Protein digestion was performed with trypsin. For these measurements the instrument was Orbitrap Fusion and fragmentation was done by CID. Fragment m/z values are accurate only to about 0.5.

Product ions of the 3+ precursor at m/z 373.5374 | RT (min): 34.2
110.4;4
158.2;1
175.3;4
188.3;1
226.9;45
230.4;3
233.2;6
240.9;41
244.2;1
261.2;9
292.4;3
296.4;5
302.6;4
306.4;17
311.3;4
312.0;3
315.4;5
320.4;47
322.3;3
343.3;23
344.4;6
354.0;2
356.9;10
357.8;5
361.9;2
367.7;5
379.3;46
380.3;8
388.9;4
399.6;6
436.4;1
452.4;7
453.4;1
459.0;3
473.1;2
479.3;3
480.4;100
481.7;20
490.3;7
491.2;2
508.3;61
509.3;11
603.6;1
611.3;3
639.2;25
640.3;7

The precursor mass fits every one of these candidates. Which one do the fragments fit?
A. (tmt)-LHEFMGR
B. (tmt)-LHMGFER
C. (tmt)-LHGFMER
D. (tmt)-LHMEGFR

(tmt)-LHMEGFR (D).

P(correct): 99%
Peaks accounted for:
175.3 → y(1)
322.3 → y(2)
379.3 → y(3)
508.3 → y(4)
639.2 → y(5)
320.4 → y(5)++
388.9 → y(6)++
343.3 → b(1)
480.4 → b(2)
240.9 → b(2)++
611.3 → b(3)
306.4 → b(3)++
490.3 → y(4)-H2O
452.4 → a(2)
380.3 → y(3) iso1
491.2 → y(4)-H2O iso1
509.3 → y(4) iso1
640.3 → y(5) iso1